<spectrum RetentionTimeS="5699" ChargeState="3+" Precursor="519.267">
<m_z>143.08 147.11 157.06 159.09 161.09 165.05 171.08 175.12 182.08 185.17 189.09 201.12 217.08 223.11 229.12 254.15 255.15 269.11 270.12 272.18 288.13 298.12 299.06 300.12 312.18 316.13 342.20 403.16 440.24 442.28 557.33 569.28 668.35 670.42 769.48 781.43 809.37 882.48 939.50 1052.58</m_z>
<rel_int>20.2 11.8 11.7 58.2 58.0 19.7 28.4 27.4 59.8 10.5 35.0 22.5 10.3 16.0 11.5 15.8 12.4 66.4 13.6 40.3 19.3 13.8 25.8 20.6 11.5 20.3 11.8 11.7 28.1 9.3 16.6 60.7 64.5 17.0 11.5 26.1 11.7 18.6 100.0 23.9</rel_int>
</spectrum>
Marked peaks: y1 +R (175.12); y2 +H (312.18); y3 +Q (440.24); y4 +E (569.28); y5 +V (668.35); y6 +L (781.43); y7 +T (882.48); y8 +G (939.50); y9 +I (1052.58); b2 +TS (189.09); b2-H2O (171.08); b3-H2O (300.12); a2 (161.09); int. VE-CO (201.12); int. SE (217.08); int. VE (229.12); int. EW-CO (288.13); int. EW-H2O (298.12); int. EW (316.13); int. LVE (342.20); int. SEW (403.16); W immonium (159.09)
Assignment: TSEWIGTLVEQHR, secure, 99%
Elemental formula: C68H106N20O22; Calculated mass: 1554.7791 Da; Intensity explained: 64%; Bond coverage: 10 of 12; Precursor neutral mass: 1554.779 Da; Stretches of unproven order: T1-S2, E3-W4

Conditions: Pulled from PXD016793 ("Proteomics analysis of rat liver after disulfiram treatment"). Sampled organism(s): Rattus norvegicus. Sample conditions: strain: Sprague-Dawley; material: liver; treatment: none (standard diet alone); dose: 0 mg/kg body weight; medium: standard diet; time: 12 weeks. Proteins were cut into peptides with trypsin. Fragment spectra were generated by HCD and measured on Q Exactive.